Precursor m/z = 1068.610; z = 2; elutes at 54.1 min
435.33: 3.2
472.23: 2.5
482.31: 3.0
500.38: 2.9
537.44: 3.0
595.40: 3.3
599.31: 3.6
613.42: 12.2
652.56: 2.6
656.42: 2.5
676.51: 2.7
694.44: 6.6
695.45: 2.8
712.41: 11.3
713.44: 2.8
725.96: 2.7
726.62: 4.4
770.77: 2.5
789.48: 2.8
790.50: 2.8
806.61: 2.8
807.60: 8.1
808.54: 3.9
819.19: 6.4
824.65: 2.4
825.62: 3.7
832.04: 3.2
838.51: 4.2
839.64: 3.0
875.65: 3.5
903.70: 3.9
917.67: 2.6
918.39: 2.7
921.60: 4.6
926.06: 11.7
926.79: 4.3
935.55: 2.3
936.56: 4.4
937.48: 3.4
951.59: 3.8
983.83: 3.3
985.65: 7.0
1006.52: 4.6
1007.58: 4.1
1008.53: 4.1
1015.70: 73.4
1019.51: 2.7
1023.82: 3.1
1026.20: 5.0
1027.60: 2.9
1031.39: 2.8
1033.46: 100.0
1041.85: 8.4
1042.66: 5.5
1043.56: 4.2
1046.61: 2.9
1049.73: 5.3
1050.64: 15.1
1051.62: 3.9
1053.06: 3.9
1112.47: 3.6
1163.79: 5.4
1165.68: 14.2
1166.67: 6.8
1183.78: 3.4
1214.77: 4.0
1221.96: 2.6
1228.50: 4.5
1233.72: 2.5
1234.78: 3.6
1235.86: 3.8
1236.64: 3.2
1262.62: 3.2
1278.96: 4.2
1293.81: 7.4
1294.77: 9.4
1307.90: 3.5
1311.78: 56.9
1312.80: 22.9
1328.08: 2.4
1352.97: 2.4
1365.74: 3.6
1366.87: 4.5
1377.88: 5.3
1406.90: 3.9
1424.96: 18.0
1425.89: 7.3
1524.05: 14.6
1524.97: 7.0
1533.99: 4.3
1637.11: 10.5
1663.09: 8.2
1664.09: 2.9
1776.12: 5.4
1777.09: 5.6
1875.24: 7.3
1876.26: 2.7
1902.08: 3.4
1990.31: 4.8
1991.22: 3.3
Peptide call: AVDTLIVIPNDRILEIVDK (prob. 0.99)
Modified residues: none | Chemical formula: C96H166N24O30 | Theoretical neutral mass: 2135.2202 Da | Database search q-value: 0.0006 | Protein match: Cell division protein FtsZ (ftsZ, P17865) | Neutral mass: 2135.205 Da | Cleavage: one end was not made by the enzyme | Residues whose order the peaks leave open: V2-D3, N10-D11
Peak assignments: 482.31 b_5-H2O; 500.38 b_5; 595.40 b_6-H2O; 613.42 b_6; 712.41 b_7; 713.44 b_7 isotope; 807.60 b_8-H2O; 808.54 b_8-H2O isotope; 819.19 y_14 2+; 825.62 b_8; 875.65 y_15 2+; 926.06 y_16 2+; 985.65 y_8; 1033.46 y_18 2+; 1214.77 y_10; 1293.81 y_11-H2O; 1294.77 y_11-NH3; 1307.90 b_12; 1311.78 y_11; 1312.80 y_11 isotope; 1406.90 y_12-H2O; 1424.96 y_12; 1425.89 y_12 isotope; 1524.05 y_13; 1524.97 y_13 isotope; 1533.99 b_14; 1637.11 y_14; 1663.09 b_15; 1664.09 b_15 isotope; 1776.12 b_16; 1777.09 b_16 isotope; 1875.24 b_17; 1876.26 b_17 isotope; 1990.31 b_18; 1991.22 b_18 isotope

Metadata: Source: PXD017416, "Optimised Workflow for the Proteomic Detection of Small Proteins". Derived from Bacillus subtilis subsp. subtilis str. 168. Experimental condition: strain: 168 trp+; material: cells (intracellular proteins); extract: Lys-C digest; method: LTQ Orbitrap Elite, CID. Ion dissociation was performed by CID. The fragment scans are low resolution (about ±0.5 m/z).